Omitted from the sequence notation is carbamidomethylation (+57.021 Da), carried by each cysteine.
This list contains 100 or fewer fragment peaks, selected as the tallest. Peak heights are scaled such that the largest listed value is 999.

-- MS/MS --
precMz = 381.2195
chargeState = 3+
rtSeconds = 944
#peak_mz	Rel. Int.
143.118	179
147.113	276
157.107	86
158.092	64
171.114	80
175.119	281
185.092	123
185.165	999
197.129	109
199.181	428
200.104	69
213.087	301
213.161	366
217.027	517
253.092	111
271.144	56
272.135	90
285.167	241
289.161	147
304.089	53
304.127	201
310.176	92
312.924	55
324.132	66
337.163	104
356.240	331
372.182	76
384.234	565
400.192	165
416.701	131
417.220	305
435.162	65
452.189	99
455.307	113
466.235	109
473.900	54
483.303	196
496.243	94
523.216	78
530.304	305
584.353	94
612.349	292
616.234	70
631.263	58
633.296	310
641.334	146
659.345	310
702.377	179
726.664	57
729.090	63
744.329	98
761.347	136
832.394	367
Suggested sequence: RQVVELQNR
Probability: 99%
Elemental formula: C47H84N18O15; Calculated mass: 1140.6364 Da; Share of listed intensity explained: 37%; Cleavages seen: 7 of 8; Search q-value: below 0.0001; Protein match: Hook microtubule tethering protein 3 (HOOK3, A0A3Q1LF92); Position in protein: 373-381; Observed mass: 1140.637 Da; Order taken from the database: R1-Q2
Ion assignments:
  157.107 y1-H2O
  158.092 y1-NH3
  175.119 y1
  272.135 y2-NH3
  285.167 b2
  289.161 y2
  356.240 a3
  384.234 b3
  400.192 y3-NH3
  417.220 y3
  455.307 a4
  483.303 b4
  530.304 y4
  584.353 a5
  612.349 b5
  641.334 y5-H2O
  659.345 y5

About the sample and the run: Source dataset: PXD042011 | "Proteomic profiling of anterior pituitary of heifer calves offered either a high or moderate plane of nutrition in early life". Sample species: Bos taurus. Recorded for this sample: material: anterior pituitary; treatment: high plane of nutrition; time: 21 weeks of age. The enzyme used for digestion was trypsin. For these measurements the instrument was Q Exactive HF and fragmentation was done by HCD.